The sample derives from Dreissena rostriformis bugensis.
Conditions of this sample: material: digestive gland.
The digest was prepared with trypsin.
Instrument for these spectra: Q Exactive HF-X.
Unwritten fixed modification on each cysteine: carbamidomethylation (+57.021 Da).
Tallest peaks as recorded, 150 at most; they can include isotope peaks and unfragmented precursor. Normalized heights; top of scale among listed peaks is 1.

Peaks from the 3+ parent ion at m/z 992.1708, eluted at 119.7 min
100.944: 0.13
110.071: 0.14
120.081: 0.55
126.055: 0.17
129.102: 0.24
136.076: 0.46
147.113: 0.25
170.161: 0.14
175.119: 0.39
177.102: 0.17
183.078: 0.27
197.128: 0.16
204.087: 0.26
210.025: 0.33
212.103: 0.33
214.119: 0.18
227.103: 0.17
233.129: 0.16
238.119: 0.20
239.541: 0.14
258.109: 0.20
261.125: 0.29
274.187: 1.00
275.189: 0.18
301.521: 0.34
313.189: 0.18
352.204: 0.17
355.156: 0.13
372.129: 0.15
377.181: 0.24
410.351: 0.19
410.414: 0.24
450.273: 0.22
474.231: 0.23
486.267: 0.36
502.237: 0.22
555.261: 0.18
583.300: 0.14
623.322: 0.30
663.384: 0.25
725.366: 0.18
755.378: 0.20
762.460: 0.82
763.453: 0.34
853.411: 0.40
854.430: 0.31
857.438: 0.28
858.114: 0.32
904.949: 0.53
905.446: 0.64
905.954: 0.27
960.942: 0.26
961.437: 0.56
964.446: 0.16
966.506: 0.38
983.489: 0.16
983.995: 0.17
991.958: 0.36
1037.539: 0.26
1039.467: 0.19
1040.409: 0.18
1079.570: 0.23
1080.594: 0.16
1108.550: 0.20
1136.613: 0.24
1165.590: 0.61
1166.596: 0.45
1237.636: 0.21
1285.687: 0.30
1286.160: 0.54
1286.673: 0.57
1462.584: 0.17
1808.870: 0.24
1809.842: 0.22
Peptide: EAGFPPGVVNVVPGYGPTAGAALTEHPDVR, very likely, 90%
Modified residues: none | Monoisotopic mass: 2973.4985 Da | Precursor mass error: -2.7 ppm | Backbone bonds with an ion: 14 of 29 | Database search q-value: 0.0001 | Protein match: Aldehyde dehydrogenase (DPMN_143499, A0A9D4GH85) | Location: 206-235 | Stretches of unproven order: E1-G3, P6-V8, N10-V12, P13-A19, G20-A21, T24-E25, P27-D28
Fragment annotation: 175.119 -> y1; 274.187 -> y2; 486.267 -> y4; 623.322 -> y5; 853.411 -> y7; 966.506 -> y8; 1037.539 -> y9; 1165.590 -> y11; 583.300 -> y11++; 1808.870 -> y18; 904.949 -> y18++; 1285.687 -> y26++; 258.109 -> b3; 502.237 -> b5; 755.378 -> b8; 854.430 -> b9; 183.078 -> b2-H2O; 313.189 -> int. VVN; 450.273 -> int. PPGVV; 110.071 -> imm. H; 120.081 -> imm. F; 136.076 -> imm. Y; 275.189 -> y2 isotope; 905.446 -> y18++ isotope; 905.954 -> y18++ 2nd isotope; 1166.596 -> y11 isotope